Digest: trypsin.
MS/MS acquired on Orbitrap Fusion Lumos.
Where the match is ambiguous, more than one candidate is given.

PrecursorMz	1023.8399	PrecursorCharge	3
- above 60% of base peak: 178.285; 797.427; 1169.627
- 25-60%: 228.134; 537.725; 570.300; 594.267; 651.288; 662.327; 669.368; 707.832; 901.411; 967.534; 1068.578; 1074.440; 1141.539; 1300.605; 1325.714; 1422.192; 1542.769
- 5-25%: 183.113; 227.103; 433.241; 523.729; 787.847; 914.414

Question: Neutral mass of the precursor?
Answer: Evaluating 3 × (m/z − 1.00728) gives 3068.498 Da.

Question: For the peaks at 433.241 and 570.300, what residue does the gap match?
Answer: A gap of 137.059 fits histidine (H), residue mass 137.059.

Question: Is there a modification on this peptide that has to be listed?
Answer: Yes; carbamidomethylation on C11 and carbamidomethylation on C15.

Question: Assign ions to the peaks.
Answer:
433.24	y4
570.30	y5
669.37	y6
797.43	y8
967.53	y10
1068.58	y11
1169.63	y12
1325.71	y14
1542.77	y16
228.13	b2
1141.54	b10
651.29	b11(2+)
707.83	b12(2+)
901.41	b16(2+)
227.10	internal PE

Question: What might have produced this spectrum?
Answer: INPEANHEHVC(cam)LLGC(cam)GVTTGIGAVHNTAK (prob. 99%)

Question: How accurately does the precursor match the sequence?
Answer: Calc. m/z 1023.8380, error +1.9 ppm.

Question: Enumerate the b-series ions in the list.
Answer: b2, b10, b11, b12 and b16.

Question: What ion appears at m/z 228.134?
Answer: The signal at m/z 228.134 is annotated b2: the first 2 residues (IN), charge 1+.